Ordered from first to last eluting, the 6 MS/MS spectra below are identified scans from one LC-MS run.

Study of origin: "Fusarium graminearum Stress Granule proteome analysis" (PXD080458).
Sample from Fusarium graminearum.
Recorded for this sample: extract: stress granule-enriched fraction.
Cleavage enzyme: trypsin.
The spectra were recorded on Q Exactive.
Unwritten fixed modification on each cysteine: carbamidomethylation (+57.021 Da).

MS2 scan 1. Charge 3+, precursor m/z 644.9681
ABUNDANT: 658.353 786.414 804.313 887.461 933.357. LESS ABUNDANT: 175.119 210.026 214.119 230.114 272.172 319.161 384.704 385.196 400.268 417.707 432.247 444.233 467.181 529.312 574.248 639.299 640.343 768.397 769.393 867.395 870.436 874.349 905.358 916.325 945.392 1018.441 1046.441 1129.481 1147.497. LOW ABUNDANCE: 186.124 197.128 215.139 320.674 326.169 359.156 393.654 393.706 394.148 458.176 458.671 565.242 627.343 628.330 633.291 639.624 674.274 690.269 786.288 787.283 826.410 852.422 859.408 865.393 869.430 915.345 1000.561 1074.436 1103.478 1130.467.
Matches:
  NTDRDSDEITQEEKPR (confidence 0.99)
Precursor mass error: +0.2 ppm
Measured neutral mass: 1931.882 Da
Fragment annotation: {"b(8)": 933.357, "y(7)": 887.461, "y(5)": 658.353, "y(6)": 786.414, "b(7)": 804.313, "b(9)": 1046.441, "y(4)": 529.312, "y(2)": 272.172, "y(3)": 400.268, "y(6)-NH3": 769.393, "y(7)²⁺": 444.233, "y(6)-NH3²⁺": 385.196, "a(8)": 905.358, "y(1)": 175.119, "a(9)": 1018.441, "b(8)²⁺": 467.181, "TQ internal": 230.114, "b(10)²⁺": 574.248, "y(7)-NH3": 870.436, "b(8)-NH3": 916.325, "b(10)-H2O": 1129.481, "b(10)": 1147.497, "y(5)-H2O": 640.343, "y(6)-H2O": 768.397, "precursor-NH3³⁺": 639.299, "y(6)-H2O²⁺": 384.704, "b(7)-NH3²⁺": 394.148, "b(7)-NH3": 787.283, "b(8)-NH3²⁺": 458.671, "b(10)-NH3": 1130.467, "b(8)-H2O²⁺": 458.176, "IT-H2O internal": 197.128, "IT internal": 215.139, "b(10)-H2O²⁺": 565.242, "y(5)-H2O²⁺": 320.674, "y(6)²⁺": 393.706, "b(8)-H2O": 915.345, "b(7)-H2O²⁺": 393.654, "TQE internal": 359.156, "y(14)²⁺": 859.408}

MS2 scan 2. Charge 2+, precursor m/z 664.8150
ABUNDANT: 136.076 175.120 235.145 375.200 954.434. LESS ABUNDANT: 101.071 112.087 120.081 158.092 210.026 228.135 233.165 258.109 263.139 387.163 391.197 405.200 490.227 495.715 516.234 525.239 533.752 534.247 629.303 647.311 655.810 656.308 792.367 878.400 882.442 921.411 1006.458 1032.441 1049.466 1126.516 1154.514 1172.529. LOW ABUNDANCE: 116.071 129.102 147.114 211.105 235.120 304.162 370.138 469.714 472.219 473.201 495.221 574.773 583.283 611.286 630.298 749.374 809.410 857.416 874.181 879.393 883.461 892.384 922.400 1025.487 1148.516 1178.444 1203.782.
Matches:
  YVQEYRDAER (confidence 0.99)
Precursor mass error: -0.2 ppm
Measured neutral mass: 1327.615 Da
Fragment annotation: {"y(1)": 175.120, "a(2)": 235.145, "imm Y": 136.076, "y(3)": 375.200, "b(7)": 954.434, "y(6)²⁺": 405.200, "y(8)-NH3": 1049.466, "b(9)": 1154.514, "y(7)-NH3": 921.411, "y(6)-NH3": 792.367, "b(2)": 263.139, "precursor-NH3²⁺": 656.308, "imm Q": 101.071, "y(4)": 490.227, "a(9)": 1126.516, "imm R-NH3": 112.087, "y(1)-NH3": 158.092, "y(5)-NH3": 629.303, "y(8)²⁺": 533.752, "QE internal": 258.109, "precursor-H2O²⁺": 655.810, "y(8)-NH3²⁺": 525.239, "b(3)": 391.197, "VQ internal": 228.135, "y(9)²⁺": 583.283, "y(4)-NH3": 473.201, "y(4)-H2O": 472.219, "y(2)": 304.162, "y(9)-NH3²⁺": 574.773}

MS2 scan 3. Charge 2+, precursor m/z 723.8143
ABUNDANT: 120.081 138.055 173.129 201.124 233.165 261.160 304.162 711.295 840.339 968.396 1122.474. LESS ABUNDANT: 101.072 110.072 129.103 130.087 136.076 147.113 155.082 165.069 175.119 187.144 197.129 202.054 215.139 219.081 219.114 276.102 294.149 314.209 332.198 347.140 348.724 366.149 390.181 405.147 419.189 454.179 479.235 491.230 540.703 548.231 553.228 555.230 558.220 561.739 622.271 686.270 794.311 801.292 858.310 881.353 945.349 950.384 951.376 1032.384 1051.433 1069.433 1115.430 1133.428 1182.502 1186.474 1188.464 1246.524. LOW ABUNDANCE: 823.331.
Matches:
  SILTSSGDMTCM(ox)K (confidence 0.99)
Precursor mass error: -4.1 ppm
Measured neutral mass: 1445.614 Da
Fragment annotation: {"a(2)": 173.129, "b(2)": 201.124, "y(10)-CH4SO": 1069.433, "y(9)": 1032.384, "y(10)-H2O": 1115.430, "y(10)": 1133.428, "y(8)": 945.349, "y(1)-H2O": 129.103, "y(8)-CH4SO": 881.353, "y(3)": 454.179, "y(7)": 858.310, "y(4)": 555.230, "y(11)": 1246.524, "y(3)-CH4SO": 390.181, "y(4)-CH4SO": 491.230, "b(3)": 314.209, "y(10)-H2O²⁺": 558.220, "y(1)": 147.113, "y(5)": 686.270, "y(5)-CH4SO": 622.271, "y(1)-NH3": 130.087, "y(2)": 294.149, "GDMT internal": 405.147, "y(6)": 801.292}
Likely co-fragmented peptide: LFAM(ox)QEYEDER/2 at m/z 723.81, with y(1) 175.119, b(2) 261.160, y(2) 304.162, b(3) 332.198, y(3) 419.189, b(4) 479.235, y(4) 548.231, y(5) 711.295, y(6) 840.339, y(7) 968.396, y(9) 1186.474

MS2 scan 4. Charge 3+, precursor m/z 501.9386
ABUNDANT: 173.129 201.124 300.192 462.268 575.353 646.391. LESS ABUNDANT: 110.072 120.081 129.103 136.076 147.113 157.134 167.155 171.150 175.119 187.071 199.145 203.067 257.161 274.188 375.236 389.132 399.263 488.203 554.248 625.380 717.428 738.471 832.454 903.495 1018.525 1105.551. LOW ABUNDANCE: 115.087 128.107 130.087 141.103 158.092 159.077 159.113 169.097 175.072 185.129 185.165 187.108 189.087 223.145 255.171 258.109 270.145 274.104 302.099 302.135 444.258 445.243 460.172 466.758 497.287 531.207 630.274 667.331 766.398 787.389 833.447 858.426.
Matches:
  SLVVSDADAAISTVR (confidence 0.99)
Precursor mass error: -0.0 ppm
Measured neutral mass: 1502.794 Da
Fragment annotation: {"y(4)": 462.268, "a(2)": 173.129, "y(5)": 575.353, "b(2)": 201.124, "y(6)": 646.391, "b(3)": 300.192, "y(1)": 175.119, "y(7)": 717.428, "VV-CO internal": 171.150, "y(3)": 375.236, "y(11)": 1105.551, "y(8)": 832.454, "AI-CO internal": 157.134, "SDAD internal": 389.132, "b(4)": 399.263, "y(9)": 903.495, "SD internal": 203.067, "y(10)": 1018.525, "y(2)-NH3": 257.161, "DA internal": 187.071, "VV internal": 199.145, "y(2)": 274.188, "b(8)": 787.389, "y(4)-NH3": 445.243, "SDA internal": 274.104, "VS internal": 187.108, "VS-CO internal": 159.113, "DAD internal": 302.099, "DA-CO internal": 159.077, "ADA internal": 258.109, "y(1)-NH3": 158.092, "VS-H2O internal": 169.097, "y(4)-H2O": 444.258, "VSD internal": 302.135, "b(9)": 858.426, "AI internal": 185.129, "SD-CO internal": 175.072, "ST internal": 189.087}

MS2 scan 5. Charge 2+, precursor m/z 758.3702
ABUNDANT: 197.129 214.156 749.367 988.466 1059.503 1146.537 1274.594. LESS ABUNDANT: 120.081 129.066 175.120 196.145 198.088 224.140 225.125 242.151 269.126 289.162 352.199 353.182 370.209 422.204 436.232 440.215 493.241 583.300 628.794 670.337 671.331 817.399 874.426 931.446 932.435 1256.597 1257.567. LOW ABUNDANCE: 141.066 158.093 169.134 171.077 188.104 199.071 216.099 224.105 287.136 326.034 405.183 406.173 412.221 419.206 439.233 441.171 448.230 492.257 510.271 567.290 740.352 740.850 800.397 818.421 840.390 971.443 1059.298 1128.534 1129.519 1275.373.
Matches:
  QLQSAGGGFSFFGGR (confidence 0.99)
Precursor mass error: -0.5 ppm
Measured neutral mass: 1514.726 Da
Fragment annotation: {"y(10)": 988.466, "y(12)": 1146.537, "a(2)": 214.156, "y(11)": 1059.503, "y(13)": 1274.594, "precursor-H2O²⁺": 749.367, "b(2)-H2O": 224.140, "b(3)-NH3": 353.182, "b(2)": 242.151, "y(9)": 931.446, "y(6)": 670.337, "y(3)": 289.162, "y(8)": 874.426, "b(3)-H2O": 352.199, "b(2)-NH3": 225.125, "QS-H2O internal": 198.088, "b(3)": 370.209, "y(4)": 436.232, "y(13)-NH3": 1257.567, "y(13)-H2O²⁺": 628.794, "imm F": 120.081, "AG internal": 129.066, "y(7)": 817.399, "y(5)": 583.300, "y(1)": 175.120, "b(4)-NH3": 440.215, "QSA-H2O internal": 269.126, "y(4)-NH3": 419.206, "b(4)-H2O": 439.233, "QS internal": 216.099, "y(12)-H2O": 1128.534, "QS-CO internal": 188.104, "y(12)-NH3": 1129.519, "b(5)-H2O": 510.271, "y(10)-NH3": 971.443, "y(1)-NH3": 158.093, "b(6)-H2O": 567.290, "QSA internal": 287.136}

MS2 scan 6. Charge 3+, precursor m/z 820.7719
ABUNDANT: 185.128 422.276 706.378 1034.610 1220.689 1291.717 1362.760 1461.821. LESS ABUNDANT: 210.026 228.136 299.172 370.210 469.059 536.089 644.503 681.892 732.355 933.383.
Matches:
  ALNAGTEGADVVAASVEDLAAIFKK (confidence 0.90)
Precursor mass error: +1.3 ppm
Measured neutral mass: 2459.294 Da
Fragment annotation: {"y(13)": 1362.760, "y(12)": 1291.717, "y(14)": 1461.821, "b(2)": 185.128, "y(11)": 1220.689, "y(3)": 422.276, "y(13)²⁺": 681.892, "b(3)": 299.172, "b(4)": 370.210, "LN internal": 228.136}